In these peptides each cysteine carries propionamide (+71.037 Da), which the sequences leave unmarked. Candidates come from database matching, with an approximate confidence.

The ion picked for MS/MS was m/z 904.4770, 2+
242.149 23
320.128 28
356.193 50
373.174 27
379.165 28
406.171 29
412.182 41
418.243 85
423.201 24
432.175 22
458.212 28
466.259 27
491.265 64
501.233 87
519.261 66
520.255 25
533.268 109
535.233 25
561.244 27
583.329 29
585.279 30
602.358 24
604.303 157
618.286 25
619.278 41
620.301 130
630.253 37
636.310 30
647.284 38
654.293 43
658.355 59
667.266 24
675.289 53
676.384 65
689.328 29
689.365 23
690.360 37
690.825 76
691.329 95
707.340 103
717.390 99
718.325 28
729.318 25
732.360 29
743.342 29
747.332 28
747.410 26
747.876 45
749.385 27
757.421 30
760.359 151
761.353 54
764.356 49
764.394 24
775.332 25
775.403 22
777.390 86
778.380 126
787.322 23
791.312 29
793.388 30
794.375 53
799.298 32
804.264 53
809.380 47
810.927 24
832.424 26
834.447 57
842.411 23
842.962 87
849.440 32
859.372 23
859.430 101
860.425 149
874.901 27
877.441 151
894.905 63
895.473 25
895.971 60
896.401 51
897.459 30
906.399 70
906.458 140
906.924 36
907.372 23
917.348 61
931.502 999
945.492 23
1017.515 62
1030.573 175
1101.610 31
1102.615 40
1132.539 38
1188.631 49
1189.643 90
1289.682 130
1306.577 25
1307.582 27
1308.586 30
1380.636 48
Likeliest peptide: IQNYTSAVPGTCLTIR
Reliability: very strong, 99%
Monoisotopic mass: 1806.9298 Da; Backbone bonds with an ion: 9 of 15; Taxon: Homo sapiens; Specificity: one end was not made by the enzyme; Residues the ladder does not order: I1-Q2, G10-T11, C12-R16
Annotated peaks: y(8) (931.502) | y(9) (1030.573) | b(7)-H2O (760.359) | b(8) (877.441) | b(8)-NH3 (860.425) | b(5) (620.301) | y(12) (1289.682) | b(7) (778.380) | b(6) (707.340) | b(8)-H2O (859.430) | b(4) (519.261) | y(5) (676.384) | a(4) (491.265) | precursor-NH3 2+ (895.971) | y(7) (834.447) | b(7)-NH3 (761.353) | b(3) (356.193) | y(11) (1188.631) | y(10) iso1 (1102.615) | y(10) (1101.610) | int QNY (406.171) | b(6)-H2O (689.328) | int NYT (379.165) | y(8) 2+ (466.259) | precursor-H2O 2+ (895.473) | b(2) (242.149)

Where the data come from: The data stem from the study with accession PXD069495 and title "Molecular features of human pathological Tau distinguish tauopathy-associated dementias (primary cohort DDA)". The sample was prepared from Homo sapiens. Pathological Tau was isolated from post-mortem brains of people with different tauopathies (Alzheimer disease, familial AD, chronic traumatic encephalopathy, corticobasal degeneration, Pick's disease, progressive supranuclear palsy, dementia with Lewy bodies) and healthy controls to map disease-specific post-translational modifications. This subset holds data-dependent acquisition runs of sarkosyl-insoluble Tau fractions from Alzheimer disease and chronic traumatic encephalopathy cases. Sample conditions: material: cerebral cortex; clinical group: Alzheimer disease; extract: sarkosyl-insoluble fraction. Protease for the digest: trypsin. Which instrument? timsTOF Pro.